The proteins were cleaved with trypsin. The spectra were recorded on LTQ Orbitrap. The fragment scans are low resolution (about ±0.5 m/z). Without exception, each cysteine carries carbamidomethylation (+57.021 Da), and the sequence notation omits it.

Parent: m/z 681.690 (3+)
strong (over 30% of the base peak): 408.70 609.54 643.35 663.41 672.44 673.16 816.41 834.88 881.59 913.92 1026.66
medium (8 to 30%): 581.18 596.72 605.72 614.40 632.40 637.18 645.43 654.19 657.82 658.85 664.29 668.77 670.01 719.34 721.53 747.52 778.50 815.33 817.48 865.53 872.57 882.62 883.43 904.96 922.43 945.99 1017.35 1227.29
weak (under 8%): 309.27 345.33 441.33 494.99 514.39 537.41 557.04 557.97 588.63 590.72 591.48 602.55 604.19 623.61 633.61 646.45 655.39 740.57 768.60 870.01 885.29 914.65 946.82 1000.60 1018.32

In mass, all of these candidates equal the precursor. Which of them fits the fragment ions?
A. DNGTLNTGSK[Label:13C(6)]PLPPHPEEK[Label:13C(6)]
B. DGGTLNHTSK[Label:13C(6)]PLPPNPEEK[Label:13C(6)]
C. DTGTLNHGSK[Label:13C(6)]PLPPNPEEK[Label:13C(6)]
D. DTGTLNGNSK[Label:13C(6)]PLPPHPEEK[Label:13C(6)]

DTGTLNHGSK[Label:13C(6)]PLPPNPEEK[Label:13C(6)] (C).

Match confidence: near certain
Fragment matches:
- y6, 719.34
- y7, 816.41
- y7²⁺, 408.70
- y9, 1026.66
- y10²⁺, 581.18
- y13²⁺, 721.53
- y14²⁺, 778.50
- y15²⁺, 834.88
- y15³⁺, 557.04
- y16²⁺, 885.29
- y16³⁺, 590.72
- y17²⁺, 913.92
- y18³⁺, 643.35
- b9, 883.43
- b10, 1017.35
- b11²⁺, 557.97
- b12²⁺, 614.40
- b15²⁺, 768.60
- b17²⁺, 881.59
- b18²⁺, 945.99
- y5-H2O, 604.19
- y17-H2O²⁺, 904.96
- b17-H2O²⁺, 872.57
- b12-NH3²⁺ or b12-H2O²⁺, 605.72
- y7 iso1, 817.48
- b10 iso1, 1018.32